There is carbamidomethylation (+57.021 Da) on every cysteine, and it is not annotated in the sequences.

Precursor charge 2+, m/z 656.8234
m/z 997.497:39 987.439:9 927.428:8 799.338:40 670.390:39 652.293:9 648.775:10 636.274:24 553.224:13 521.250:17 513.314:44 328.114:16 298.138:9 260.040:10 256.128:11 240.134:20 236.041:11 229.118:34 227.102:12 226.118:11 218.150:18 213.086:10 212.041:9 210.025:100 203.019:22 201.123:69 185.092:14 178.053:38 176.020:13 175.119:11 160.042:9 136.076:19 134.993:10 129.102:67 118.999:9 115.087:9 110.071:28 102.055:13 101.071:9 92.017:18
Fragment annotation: 101.071 imm Q | 201.123 a2 | 218.150 y2 | 229.118 b2 | 298.138 b3-H2O | 328.114 internal PDD | 553.224 internal PDDPQ | 652.293 internal PDDPQV | 670.390 y6 | 997.497 y9
Candidate peptides:
- DLSPDDPQVQKA - medium
Measured neutral mass: 1311.632 Da

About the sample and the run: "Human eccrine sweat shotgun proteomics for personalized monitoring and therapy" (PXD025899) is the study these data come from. Organism: Homo sapiens. Eccrine sweat from healthy adult volunteers, collected by a standardized pilocarpine iontophoresis method, was profiled by shotgun proteomics to build a deep reference sweat proteome. Individual samples were run in three series, each with a pooled sample analysed in narrow m/z ranges to build a library for match-between-runs. Inter-individual variability was related to sweat secretion parameters. Recorded for this sample: material: eccrine sweat; clinical group: healthy. Cleaved with trypsin. These spectra were measured on Q Exactive Plus. The software merged each recognised isotope cluster into one peak at charge 1.